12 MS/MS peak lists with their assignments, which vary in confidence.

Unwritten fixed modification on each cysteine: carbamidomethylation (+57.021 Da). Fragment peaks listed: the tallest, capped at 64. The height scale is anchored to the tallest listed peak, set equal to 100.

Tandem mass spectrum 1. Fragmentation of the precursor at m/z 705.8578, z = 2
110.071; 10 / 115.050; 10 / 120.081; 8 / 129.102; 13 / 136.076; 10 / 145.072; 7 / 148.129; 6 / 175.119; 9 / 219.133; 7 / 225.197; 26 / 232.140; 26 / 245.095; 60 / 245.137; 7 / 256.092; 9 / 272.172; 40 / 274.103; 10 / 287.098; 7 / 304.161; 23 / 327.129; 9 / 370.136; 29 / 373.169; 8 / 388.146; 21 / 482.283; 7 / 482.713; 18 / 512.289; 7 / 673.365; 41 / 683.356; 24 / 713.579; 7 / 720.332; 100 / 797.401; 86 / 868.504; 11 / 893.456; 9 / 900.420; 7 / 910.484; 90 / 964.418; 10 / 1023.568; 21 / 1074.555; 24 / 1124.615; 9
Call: [Carbamyl]-AGDTILNSNHIGR
How sure: fair, 75%
Alternative assignments: none of these, speculative, 25%
Annotated peaks: 175.119 y1+ | 232.140 y2+ | 482.283 y4+ | 683.356 y6+ | 797.401 y7+ | 910.484 y8+ | 1023.568 y9+ | 512.289 y9++ | 1124.615 y10+ | 115.050 b1+ | 287.098 b3+ | 388.146 b4+ | 893.456 y8-NH3+ | 370.136 b4-H2O+ | 256.092 GDT-H2O internal | 274.103 GDT internal | 110.071 immonium H

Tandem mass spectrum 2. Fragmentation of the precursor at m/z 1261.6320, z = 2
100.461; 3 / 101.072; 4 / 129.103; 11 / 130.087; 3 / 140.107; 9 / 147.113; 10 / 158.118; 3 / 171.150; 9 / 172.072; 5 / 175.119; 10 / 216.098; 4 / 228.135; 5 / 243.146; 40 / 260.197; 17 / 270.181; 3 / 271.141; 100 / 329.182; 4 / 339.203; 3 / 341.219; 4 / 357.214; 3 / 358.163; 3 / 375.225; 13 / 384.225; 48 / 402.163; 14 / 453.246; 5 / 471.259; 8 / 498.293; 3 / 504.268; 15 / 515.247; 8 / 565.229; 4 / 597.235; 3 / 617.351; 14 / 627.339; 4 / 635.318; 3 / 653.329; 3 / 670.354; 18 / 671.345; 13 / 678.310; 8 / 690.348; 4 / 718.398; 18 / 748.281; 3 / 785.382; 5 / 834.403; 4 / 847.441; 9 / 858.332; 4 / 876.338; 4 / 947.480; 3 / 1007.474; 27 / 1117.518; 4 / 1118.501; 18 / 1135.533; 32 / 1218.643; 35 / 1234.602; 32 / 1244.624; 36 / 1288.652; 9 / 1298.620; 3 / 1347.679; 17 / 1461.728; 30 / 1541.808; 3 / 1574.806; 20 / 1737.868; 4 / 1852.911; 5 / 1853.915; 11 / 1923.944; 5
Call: [Carbamyl]-AGVLSQADYLNLVQCETLEDLK
How sure: good, 85%
Alternative assignments: none of these, speculative, 15%
Error: +4.9 ppm | Bond coverage: 20 of 21 | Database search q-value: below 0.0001 | Source protein: V-type proton ATPase subunit d 1 (Atp6v0d1, P51863) | Protein positions: 25-46 | Order not shown by the fragments: A1-G2
Annotated peaks: 147.113 y1+ | 260.197 y2+ | 375.225 y3+ | 504.268 y4+ | 617.351 y5+ | 718.398 y6+ | 847.441 y7+ | 1007.474 y8+ | 1135.533 y9+ | 1234.602 y10+ | 1347.679 y11+ | 1461.728 y12+ | 1574.806 y13+ | 1737.868 y14+ | 1852.911 y15+ | 1923.944 y16+ | 172.072 b2+ | 271.141 b3+ | 384.225 b4+ | 471.259 b5+ | 670.354 b7+ | 785.382 b8+ | 1288.652 b12+ | 129.103 y1-H2O+ | 130.087 y1-NH3+ | 357.214 y3-H2O+ | 1117.518 y9-H2O+ | 1118.501 y9-NH3+ | 453.246 b5-H2O+ | 653.329 b7-NH3+ | 243.146 a3+ | 216.098 SQ internal | 228.135 LN internal | 270.181 GVL internal | 329.182 LSQ internal | 341.219 LNL internal | 358.163 LED internal | 402.163 SQAD internal | 101.072 immonium Q

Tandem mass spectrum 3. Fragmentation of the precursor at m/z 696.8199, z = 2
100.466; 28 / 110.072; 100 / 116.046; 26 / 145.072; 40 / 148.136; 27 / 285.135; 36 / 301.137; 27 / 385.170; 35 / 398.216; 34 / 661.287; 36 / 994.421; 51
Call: LFHFADENNER picked at isotope +1
How sure: tentative, 60%
Alternative assignments: none of these, tentative, 40%
Annotated peaks: 661.287 y5+ | 994.421 y8+ | 398.216 b3+ | 285.135 FH internal | 110.072 immonium H

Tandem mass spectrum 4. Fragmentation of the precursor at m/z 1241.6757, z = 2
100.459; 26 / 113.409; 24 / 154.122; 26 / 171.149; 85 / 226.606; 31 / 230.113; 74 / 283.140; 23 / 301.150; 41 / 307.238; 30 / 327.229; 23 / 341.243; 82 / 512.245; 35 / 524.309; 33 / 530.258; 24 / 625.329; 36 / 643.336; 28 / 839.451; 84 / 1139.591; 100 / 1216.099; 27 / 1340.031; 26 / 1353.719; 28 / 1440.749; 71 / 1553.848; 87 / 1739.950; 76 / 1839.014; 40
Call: TQAQTIVSVLSTLSNVSLDTIYK picked at isotope +1
How sure: firm, 99%
Bond coverage: 11 of 22 | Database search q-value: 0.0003 | Source protein: Coiled-coil domain-containing protein 90B, mitochondrial (Ccdc90b, Q8C3X2) | Protein positions: 78-100 | Order not shown by the fragments: T1-Q2, Q4-T5, S8-V9, T12-L13, S14-V16, S17-D19, T20-K23
Annotated peaks: 524.309 y4+ | 839.451 y7+ | 1139.591 y10+ | 1353.719 y12+ | 1440.749 y13+ | 1553.848 y14+ | 1739.950 y16+ | 1839.014 y17+ | 230.113 b2+ | 301.150 b3+ | 530.258 b5+ | 643.336 b6+ | 283.140 b3-H2O+ | 512.245 b5-H2O+ | 625.329 b6-H2O+

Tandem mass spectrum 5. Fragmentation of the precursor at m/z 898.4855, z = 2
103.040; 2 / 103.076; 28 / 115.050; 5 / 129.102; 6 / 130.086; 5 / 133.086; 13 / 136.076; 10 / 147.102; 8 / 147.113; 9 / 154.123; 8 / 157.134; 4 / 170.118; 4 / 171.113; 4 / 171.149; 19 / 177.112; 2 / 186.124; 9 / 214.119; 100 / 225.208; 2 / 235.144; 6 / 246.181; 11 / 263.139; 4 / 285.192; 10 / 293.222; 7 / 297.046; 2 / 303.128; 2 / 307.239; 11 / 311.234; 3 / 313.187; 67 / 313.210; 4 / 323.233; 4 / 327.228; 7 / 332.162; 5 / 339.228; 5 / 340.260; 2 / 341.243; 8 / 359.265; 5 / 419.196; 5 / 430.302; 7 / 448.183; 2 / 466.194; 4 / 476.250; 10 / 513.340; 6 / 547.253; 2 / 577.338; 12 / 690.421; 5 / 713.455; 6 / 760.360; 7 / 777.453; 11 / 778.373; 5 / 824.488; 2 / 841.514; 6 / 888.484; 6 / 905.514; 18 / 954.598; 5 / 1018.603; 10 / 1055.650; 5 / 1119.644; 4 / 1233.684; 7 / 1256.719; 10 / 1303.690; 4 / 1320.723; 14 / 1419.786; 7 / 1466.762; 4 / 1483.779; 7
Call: [Carbamyl]-AVVYSNTIQSIM[Oxidation]AIVK
How sure: good, 90%
Error: +0.8 ppm | Bond coverage: 15 of 15 | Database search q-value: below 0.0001 | Source protein: Guanine nucleotide-binding protein G(i) subunit alpha-2 (Gnai2, P08752) | Protein positions: 71-86 | Order not shown by the fragments: none
Annotated peaks: 147.113 y1+ | 246.181 y2+ | 359.265 y3+ | 430.302 y4+ | 577.338 y5+ | 690.421 y6+ | 777.453 y7+ | 905.514 y8+ | 1018.603 y9+ | 1119.644 y10+ | 1233.684 y11+ | 1320.723 y12+ | 1483.779 y13+ | 115.050 b1+ | 214.119 b2+ | 313.187 b3+ | 476.250 b4+ | 778.373 b7+ | 129.102 y1-H2O+ | 130.086 y1-NH3+ | 513.340 y5-CH4SO+ | 713.455 y7-CH4SO+ | 841.514 y8-CH4SO+ | 888.484 y8-NH3+ | 954.598 y9-CH4SO+ | 1055.650 y10-CH4SO+ | 1256.719 y12-CH4SO+ | 1303.690 y12-NH3+ | 1419.786 y13-CH4SO+ | 1466.762 y13-NH3+ | 760.360 b7-H2O+ | 186.124 a2+ | 285.192 a3+ | 235.144 VY-CO internal | 263.139 VY internal | 303.128 SNT internal | 332.162 IM[Oxidation]A internal | 419.196 SIM[Oxidation]A internal | 466.194 YSNT internal | 136.076 immonium Y

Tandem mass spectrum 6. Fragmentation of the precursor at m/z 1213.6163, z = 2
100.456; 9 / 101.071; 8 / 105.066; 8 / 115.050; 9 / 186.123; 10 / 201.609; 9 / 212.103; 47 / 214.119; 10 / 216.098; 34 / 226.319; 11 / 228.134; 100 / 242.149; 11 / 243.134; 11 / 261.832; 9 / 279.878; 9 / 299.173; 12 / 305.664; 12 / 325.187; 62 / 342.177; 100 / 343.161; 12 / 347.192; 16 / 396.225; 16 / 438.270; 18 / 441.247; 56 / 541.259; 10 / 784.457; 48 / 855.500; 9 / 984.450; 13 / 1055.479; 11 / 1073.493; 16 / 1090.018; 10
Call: [Carbamyl]-ALNVEPDGTGLTCSLAPNILSQL
How sure: tentative, 40%
Alternative assignments: none of these, tentative, 60%
Annotated peaks: 347.192 y3+ | 784.457 y7+ | 855.500 y8+ | 115.050 b1+ | 228.134 b2+ | 342.177 b3+ | 441.247 b4+ | 242.149 y2-H2O+ | 243.134 y2-NH3+ | 186.123 NV-CO internal | 212.103 PN internal | 214.119 NV internal | 216.098 SQ internal | 325.187 PNI internal | 343.161 NVE internal | 396.225 LAPN internal | 438.270 PNIL internal | 541.259 PDGTGL internal | 101.071 immonium Q

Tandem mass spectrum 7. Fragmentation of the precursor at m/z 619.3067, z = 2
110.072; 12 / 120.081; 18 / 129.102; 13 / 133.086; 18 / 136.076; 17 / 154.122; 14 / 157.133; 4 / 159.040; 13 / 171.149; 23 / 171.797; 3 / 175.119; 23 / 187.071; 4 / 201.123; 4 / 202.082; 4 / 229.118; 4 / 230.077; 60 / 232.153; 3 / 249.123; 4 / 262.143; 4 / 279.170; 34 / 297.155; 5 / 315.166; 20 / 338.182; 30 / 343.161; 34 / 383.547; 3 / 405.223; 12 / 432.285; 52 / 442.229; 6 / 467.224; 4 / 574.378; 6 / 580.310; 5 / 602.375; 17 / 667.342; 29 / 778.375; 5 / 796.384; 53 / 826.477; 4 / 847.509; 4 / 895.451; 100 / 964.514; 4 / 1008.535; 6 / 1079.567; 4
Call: [Carbamyl]-DAIVESIEYR
How sure: good, 90%
Error: +0.2 ppm | Bond coverage: 9 of 9 | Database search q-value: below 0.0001 | Source protein: Cytosolic phospholipase A2 (Pla2g4a, P47713) | Protein positions: 709-718 | Order not shown by the fragments: none
Annotated peaks: 175.119 y1+ | 338.182 y2+ | 467.224 y3+ | 580.310 y4+ | 667.342 y5+ | 796.384 y6+ | 895.451 y7+ | 1008.535 y8+ | 1079.567 y9+ | 159.040 b1+ | 230.077 b2+ | 343.161 b3+ | 442.229 b4+ | 778.375 y6-H2O+ | 202.082 a2+ | 315.166 a3+ | 201.123 SI internal | 229.118 VE internal | 136.076 immonium Y

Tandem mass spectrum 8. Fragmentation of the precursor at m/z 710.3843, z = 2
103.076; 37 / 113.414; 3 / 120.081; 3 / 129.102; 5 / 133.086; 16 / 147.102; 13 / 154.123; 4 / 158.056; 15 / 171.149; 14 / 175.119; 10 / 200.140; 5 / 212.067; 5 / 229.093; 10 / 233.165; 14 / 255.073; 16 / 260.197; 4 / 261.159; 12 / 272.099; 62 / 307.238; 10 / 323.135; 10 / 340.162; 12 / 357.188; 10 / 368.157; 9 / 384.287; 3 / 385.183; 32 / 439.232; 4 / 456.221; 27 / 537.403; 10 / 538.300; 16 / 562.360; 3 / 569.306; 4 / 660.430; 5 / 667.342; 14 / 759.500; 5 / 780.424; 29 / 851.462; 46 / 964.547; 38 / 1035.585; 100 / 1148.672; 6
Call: [Carbamyl]-NNIALALEVTYR
How sure: good, 85%
Alternative assignments: none of these, speculative, 15%
Error: +1.6 ppm | Bond coverage: 10 of 11 | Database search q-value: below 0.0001 | Source protein: ATP synthase peripheral stalk subunit b, mitochondrial (Atp5pb, Q9CQQ7) | Protein positions: 172-183 | Order not shown by the fragments: T10-Y11
Annotated peaks: 175.119 y1+ | 439.232 y3+ | 538.300 y4+ | 667.342 y5+ | 780.424 y6+ | 851.462 y7+ | 964.547 y8+ | 1035.585 y9+ | 1148.672 y10+ | 158.056 b1+ | 272.099 b2+ | 385.183 b3+ | 456.221 b4+ | 569.306 b5+ | 255.073 b2-NH3+ | 368.157 b3-NH3+ | 357.188 a3+

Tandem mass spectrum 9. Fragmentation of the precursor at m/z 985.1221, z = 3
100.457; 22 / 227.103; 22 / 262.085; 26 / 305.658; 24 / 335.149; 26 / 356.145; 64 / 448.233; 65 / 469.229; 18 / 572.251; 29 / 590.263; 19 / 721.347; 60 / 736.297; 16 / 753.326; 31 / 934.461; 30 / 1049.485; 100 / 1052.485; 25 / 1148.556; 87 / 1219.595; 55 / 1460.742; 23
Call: NM[Oxidation]NTLYPDATPEELQAVDNVCIICR picked at isotope +1
How sure: good, 90%
Bond coverage: 11 of 24 | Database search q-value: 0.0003 | Source protein: E3 ubiquitin-protein ligase synoviolin (Syvn1, Q9DBY1) | Protein positions: 271-295 | Order not shown by the fragments: N1-M2, N3-L5, P7-E13, L14-Q15, N19-V20, C21-I22, C24-R25
Annotated peaks: 335.149 y2+ | 448.233 y3+ | 721.347 y5+ | 934.461 y7+ | 1049.485 y8+ | 1148.556 y9+ | 1219.595 y10+ | 1460.742 y12+ | 262.085 b2+ | 590.263 b5+ | 753.326 b6+ | 572.251 b5-H2O+ | 736.297 b6-NH3+ | 227.103 PE internal | 356.145 PEE internal | 469.229 PEEL internal

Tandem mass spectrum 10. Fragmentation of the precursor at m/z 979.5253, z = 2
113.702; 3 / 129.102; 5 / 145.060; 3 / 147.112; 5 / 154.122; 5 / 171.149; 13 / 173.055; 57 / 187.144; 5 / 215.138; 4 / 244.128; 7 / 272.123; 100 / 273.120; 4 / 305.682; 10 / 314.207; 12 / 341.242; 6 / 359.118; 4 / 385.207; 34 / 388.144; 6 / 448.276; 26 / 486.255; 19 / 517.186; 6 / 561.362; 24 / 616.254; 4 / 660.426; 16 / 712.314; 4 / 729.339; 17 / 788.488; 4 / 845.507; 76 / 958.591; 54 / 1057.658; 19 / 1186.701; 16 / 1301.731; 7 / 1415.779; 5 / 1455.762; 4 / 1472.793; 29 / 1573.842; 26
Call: [Carbamyl]-EVLTGNDEVIGQVLSTLK
How sure: good, 90%
Error: -0.4 ppm | Bond coverage: 15 of 17 | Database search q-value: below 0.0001 | Source protein: V-type proton ATPase subunit S1 (Atp6ap1, Q9R1Q9) | Protein positions: 188-205 | Order not shown by the fragments: S15-L17
Annotated peaks: 147.112 y1+ | 448.276 y4+ | 561.362 y5+ | 660.426 y6+ | 788.488 y7+ | 845.507 y8+ | 958.591 y9+ | 1057.658 y10+ | 1186.701 y11+ | 1301.731 y12+ | 1415.779 y13+ | 1472.793 y14+ | 1573.842 y15+ | 173.055 b1+ | 272.123 b2+ | 385.207 b3+ | 486.255 b4+ | 129.102 y1-H2O+ | 1455.762 y14-NH3+ | 145.060 a1+ | 244.128 a2+ | 187.144 LT-CO internal | 215.138 LT internal | 273.120 TGN internal | 314.207 VLT internal | 359.118 NDE internal | 388.144 TGND internal

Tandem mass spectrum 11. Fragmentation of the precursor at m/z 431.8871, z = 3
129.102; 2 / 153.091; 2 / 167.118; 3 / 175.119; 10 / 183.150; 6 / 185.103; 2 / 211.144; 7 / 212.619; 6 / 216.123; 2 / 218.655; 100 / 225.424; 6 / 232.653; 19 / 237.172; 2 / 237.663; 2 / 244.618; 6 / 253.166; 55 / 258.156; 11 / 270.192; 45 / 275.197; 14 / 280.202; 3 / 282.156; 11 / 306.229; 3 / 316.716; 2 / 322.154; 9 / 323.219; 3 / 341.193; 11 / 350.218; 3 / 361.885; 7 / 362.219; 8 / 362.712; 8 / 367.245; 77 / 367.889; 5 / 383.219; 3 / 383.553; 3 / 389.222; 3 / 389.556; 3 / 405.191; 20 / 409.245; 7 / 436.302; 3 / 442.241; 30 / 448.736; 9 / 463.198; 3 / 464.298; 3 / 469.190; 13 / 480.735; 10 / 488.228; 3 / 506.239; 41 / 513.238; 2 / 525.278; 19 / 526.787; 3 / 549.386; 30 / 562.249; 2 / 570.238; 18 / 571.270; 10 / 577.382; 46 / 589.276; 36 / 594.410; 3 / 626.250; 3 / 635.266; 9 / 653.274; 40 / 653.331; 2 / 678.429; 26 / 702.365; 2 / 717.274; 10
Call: LRPPIM[Oxidation]TMM[Dioxidation]R
How sure: tentative, 45%
Alternative assignments: LRPPIM[Oxidation]TM[Dioxidation]MR, tentative, 45%
Too few site-determining ions to place the modification firmly.
Source protein: Lanosterol 14-alpha demethylase (Cyp51a1, Q8K0C4) | Protein positions: 373-382
Annotated peaks for the first candidate: 175.119 y1+ | 469.190 y3+ | 570.238 y4+ | 717.274 y5+ | 270.192 b2+ | 367.245 b3+ | 464.298 b4+ | 232.653 b4++ | 577.382 b5+ | 362.712 b6++ | 653.274 y5-CH4SO+ | 253.166 b2-NH3+ | 350.218 b3-NH3+ | 436.302 a4+ | 549.386 a5+

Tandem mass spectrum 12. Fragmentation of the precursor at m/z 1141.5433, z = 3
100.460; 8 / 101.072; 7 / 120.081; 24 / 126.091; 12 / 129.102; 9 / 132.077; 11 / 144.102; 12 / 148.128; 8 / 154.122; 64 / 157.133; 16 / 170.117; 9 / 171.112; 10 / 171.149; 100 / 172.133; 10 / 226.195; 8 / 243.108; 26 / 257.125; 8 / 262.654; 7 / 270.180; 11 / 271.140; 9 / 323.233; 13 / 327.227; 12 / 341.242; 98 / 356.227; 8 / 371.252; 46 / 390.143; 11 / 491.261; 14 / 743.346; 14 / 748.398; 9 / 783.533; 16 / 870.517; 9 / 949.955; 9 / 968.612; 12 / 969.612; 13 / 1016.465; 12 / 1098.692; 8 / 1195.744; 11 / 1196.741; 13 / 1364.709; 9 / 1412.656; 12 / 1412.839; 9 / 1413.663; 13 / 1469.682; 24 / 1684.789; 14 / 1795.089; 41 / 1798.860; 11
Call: NQM[Oxidation]N[Deamidated]GTLTAVESFLTINTGPEGLCIHDGTWK picked at isotope +1
How sure: fair, 70%
Alternative assignments: NQM[Oxidation]NGTLTAVESFLTINTGPEGLCIHDGTWK picked at isotope +2, speculative, 20%
The extra dalton could be deamidation or an isotope peak.
Source protein: Saccharopine dehydrogenase-like oxidoreductase (Sccpdh, Q8R127) | Protein positions: 168-198
Annotated peaks for the first candidate: 491.261 y4+ | 743.346 y6+ | 1016.465 y8+ | 1412.656 y12+ | 1469.682 y13+ | 949.955 y17++ | 243.108 b2+ | 390.143 b3+ | 129.102 y1-H2O+ | 101.072 immonium Q | 120.081 immonium F | 1413.663 y12+ isotope

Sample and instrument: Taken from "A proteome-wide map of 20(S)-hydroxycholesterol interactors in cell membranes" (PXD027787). The sample was taken from Mus musculus. Sample details: strain: NIH3T3; material: cell lysate; extract: biotinylated 20(S)-hydroxycholesterol probe pulldown. Proteins were subjected to digestion with trypsin. The experiment used HCD for fragmentation.